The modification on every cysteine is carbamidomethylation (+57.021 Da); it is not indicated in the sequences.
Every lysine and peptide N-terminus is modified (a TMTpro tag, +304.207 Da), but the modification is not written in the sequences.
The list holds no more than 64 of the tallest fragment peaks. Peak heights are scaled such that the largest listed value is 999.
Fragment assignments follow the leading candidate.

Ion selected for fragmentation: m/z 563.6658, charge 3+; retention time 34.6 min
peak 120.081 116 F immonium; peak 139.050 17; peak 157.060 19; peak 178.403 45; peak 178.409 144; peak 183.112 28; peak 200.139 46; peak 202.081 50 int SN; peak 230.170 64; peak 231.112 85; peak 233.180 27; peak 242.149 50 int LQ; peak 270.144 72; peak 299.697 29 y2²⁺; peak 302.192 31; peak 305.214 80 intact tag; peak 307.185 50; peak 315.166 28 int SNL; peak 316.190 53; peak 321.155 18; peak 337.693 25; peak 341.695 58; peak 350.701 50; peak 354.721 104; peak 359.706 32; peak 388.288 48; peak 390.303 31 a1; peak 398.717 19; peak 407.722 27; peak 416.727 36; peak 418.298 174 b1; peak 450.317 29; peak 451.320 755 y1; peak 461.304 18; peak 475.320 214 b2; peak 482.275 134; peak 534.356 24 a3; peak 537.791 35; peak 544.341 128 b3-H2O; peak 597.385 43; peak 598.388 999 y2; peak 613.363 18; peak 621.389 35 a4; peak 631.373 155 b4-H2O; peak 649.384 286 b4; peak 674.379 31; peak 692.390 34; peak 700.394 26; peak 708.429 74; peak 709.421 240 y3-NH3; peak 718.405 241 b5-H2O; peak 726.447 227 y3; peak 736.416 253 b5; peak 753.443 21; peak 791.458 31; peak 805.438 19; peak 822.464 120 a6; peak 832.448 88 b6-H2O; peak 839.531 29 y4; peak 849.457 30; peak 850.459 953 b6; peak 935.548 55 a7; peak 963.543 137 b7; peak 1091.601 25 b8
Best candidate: LGSSSNLQFK (confident, 99%)
PTMs: only the fixed ones | Chemical formula: C63[13C]14H127N15[15N]4O22 | Monoisotopic mass: 1687.9754 Da | Precursor error: +0.1 ppm | Source protein: Disks large homolog 5 (DLG5, Q8TDM6) | Residues: 1261-1270 | Protein's organism: Homo sapiens

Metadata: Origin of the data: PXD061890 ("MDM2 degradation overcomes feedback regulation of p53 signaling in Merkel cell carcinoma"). Sample source (organism): Homo sapiens. Proteins were cut into peptides with trypsin. The spectra come from Orbitrap Fusion Lumos, and fragmentation was by HCD.